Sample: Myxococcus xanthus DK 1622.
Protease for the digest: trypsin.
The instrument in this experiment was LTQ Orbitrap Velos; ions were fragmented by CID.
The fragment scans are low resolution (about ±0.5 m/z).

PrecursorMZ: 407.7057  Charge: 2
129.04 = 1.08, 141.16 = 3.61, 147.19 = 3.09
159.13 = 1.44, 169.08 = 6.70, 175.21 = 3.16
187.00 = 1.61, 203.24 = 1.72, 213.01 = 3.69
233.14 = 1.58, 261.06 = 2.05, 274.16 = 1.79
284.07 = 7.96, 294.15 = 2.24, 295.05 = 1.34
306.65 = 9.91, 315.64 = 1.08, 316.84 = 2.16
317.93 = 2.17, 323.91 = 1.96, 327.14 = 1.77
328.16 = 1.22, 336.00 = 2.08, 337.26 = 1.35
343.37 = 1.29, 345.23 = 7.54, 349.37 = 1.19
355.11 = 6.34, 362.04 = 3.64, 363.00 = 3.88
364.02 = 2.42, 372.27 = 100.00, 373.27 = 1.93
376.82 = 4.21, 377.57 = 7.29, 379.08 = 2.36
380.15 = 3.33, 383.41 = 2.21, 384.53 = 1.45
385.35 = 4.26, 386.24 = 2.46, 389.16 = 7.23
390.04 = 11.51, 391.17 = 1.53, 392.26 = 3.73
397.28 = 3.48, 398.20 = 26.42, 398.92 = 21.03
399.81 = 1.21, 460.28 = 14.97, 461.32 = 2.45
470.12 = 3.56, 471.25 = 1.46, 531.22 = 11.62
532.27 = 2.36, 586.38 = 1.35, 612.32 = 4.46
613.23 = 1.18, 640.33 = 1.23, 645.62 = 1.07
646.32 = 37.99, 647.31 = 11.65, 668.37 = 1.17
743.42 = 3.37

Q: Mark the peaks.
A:
175.21: y1 +R
345.23: y3 +AV
460.28: y4 +D
531.22: y5 +A
646.32: y6 +D
743.42: y7 +P
372.27: y7^2
169.08: b2 +AP
284.07: b3 +D
355.11: b4 +A
470.12: b5 +D
141.16: a2
612.32: a7
398.92: prec-H2O^2
461.32: y4 13C
471.25: b5 13C
532.27: y5 13C
647.31: y6 13C

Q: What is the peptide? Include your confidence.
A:
- APDADAVR | 0.99

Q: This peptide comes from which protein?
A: DUF2914 domain-containing protein (MXAN_0703, Q1DEF2), residues 34 to 41.